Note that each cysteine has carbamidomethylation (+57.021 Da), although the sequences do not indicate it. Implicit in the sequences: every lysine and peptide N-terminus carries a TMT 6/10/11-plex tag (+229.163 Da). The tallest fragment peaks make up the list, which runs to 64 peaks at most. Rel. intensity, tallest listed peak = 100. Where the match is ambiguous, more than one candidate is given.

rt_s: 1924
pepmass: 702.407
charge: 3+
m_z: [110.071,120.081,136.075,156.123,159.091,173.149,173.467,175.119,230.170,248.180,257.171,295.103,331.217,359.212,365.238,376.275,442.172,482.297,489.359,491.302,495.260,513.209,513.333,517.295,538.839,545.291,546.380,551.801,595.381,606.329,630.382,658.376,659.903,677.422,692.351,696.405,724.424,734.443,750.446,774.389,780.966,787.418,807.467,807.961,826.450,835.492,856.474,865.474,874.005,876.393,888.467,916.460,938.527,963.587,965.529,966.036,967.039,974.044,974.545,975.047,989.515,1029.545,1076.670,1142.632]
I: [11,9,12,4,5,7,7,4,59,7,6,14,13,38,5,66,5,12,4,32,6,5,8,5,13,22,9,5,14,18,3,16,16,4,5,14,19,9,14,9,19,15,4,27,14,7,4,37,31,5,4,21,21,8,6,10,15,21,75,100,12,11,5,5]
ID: EWIEEIIKDDK (confidence 99%)
Elemental formula: C88[13C]12H160N17[15N]3O28
Monoisotopic mass: 2104.2025 Da
Bonds covered: 10 of 10
Protein: leucine--tRNA ligase (CTHT_0015400, G0S1Z5)
Protein's organism: Chaetomium thermophilum
Fragment assignments:
159.091 imm. W
230.170 whole tag
331.217 a1
359.212 b1
376.275 y1
482.297 y4^2
491.302 y2
517.295 a2
538.839 y5^2
545.291 b2
595.381 y6^2
606.329 y3
630.382 a3
658.376 b3
659.903 y7^2
696.405 precursor-18^3
724.424 y8^2
750.446 b8^2
780.966 y9^2
787.418 b4
807.961 b9^2
856.474 b10-18^2
865.474 b10^2
874.005 y10^2
888.467 a5
916.460 b5
963.587 y4
1029.545 b6
1076.670 y5
1142.632 b7
Likely also present: IAAPDEYLAVTGMGIK, charge 3, m/z 703.07; its peaks: y2 489.359, y3 546.380, y4 677.422, y5 734.443, b6 826.450, y6 835.492, b7 989.515

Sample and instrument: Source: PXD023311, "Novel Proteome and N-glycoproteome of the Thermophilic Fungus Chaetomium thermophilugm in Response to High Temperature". The sample derives from Thermochaetoides thermophila. The sample: strain: CGMCC 3.17990; material: mycelium; medium: CCM medium; time: 3 days growth; temperature: 30, 50 and 55 °C mixed in one TMT set; fraction: 11. The digest was prepared with trypsin. Instrument used: Q Exactive Plus. Fragmentation used: HCD.